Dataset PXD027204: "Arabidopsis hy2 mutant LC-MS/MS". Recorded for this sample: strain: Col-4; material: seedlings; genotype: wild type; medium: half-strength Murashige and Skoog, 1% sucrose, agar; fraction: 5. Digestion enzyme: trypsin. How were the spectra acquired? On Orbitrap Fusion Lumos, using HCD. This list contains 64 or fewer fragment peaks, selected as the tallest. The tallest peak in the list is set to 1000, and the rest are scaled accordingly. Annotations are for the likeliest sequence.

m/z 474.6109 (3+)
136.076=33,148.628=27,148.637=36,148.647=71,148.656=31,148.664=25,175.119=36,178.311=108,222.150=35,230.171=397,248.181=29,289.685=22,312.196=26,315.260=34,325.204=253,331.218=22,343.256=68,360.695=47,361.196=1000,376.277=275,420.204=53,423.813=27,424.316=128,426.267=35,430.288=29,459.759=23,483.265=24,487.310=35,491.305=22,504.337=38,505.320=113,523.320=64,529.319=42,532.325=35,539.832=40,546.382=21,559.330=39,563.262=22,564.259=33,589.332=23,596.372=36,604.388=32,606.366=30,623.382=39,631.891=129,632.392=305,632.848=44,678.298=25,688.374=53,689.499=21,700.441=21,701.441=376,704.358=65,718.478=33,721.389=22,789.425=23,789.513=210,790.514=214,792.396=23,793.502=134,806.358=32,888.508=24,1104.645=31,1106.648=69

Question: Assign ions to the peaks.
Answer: 136.08 [immonium Y], 222.15 [b2++], 230.17 [intact tag], 361.20 [b4++], 376.28 [y1], 426.27 [b2-NH3], 487.31 [y2-H2O], 505.32 [y2], 589.33 [b3-NH3], 604.39 [y3], 701.44 [y4], 704.36 [b4-NH3], 721.39 [b4]

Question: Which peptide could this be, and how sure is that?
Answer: [TMT6plex]-GRYDPVEK[TMT6plex]
Probability correct: 0.99

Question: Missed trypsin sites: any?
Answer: The peptide has 1, after R2.